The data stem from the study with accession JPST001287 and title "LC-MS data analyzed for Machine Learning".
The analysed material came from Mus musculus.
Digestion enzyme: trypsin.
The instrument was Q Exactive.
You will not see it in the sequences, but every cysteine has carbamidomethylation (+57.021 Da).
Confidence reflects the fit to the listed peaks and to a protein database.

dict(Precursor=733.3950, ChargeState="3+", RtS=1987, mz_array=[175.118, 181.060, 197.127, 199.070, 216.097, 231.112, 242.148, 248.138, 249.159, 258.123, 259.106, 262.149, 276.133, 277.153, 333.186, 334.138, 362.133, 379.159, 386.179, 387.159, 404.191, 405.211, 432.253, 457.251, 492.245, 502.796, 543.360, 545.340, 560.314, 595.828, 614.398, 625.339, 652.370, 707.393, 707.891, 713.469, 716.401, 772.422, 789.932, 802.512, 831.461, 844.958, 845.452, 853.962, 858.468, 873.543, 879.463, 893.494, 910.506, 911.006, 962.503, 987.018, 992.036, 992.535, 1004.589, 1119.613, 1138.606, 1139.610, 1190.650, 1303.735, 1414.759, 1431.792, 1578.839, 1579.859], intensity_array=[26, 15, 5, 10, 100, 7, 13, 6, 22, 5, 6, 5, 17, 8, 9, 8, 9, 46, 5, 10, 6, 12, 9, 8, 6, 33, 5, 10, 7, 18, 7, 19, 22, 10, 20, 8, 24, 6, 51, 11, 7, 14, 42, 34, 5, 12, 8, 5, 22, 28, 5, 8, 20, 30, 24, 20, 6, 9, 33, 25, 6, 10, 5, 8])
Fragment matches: 216.10 (b2+); 789.93 (y14++); 379.16 (b3+); 845.45 (y15-NH3++); 853.96 (y15++); 502.80 (y9++); 1190.65 (y11+); 992.54 (y17++ iso1); 911.01 (y16++ iso1); 175.12 (y1+); 1303.74 (y12+); 1004.59 (y9+); 716.40 (y13++); 910.51 (y16++); 652.37 (y12++); 249.16 (internal YL-CO); 1119.61 (y10+); 992.04 (y17++); 707.89 (y13-NH3++); 595.83 (y11++); 276.13 (internal QF); 844.96 (y15-H2O++); 242.15 (internal LQ); 405.21 (internal QYL); 873.54 (y8+); 802.51 (y7+); 545.34 (y5+); 199.07 (b2-NH3+); 1431.79 (y13+); 707.39 (y13-H2O++); 432.25 (y4+); 333.19 (y3+); 362.13 (b3-NH3+); 277.15 (internal YL); 560.31 (y10++); 248.14 (internal QF-CO); 1414.76 (y13-NH3+); 404.19 (internal QFQ); 492.25 (b4+); 262.15 (y2+)
Candidate: SQYLQFQLADMATK(+28.03)LVASR
Posterior probability: 85%
Molecular formula: C98H160N26O29S | Calculated monoisotopic mass: 2197.1565 Da | Precursor mass error: +3.0 ppm | Bonds covered: 16 of 18 | Species: Mus musculus | Precursor neutral mass: 2197.163 Da | Order not shown by the fragments: S1-Q2, T13-K14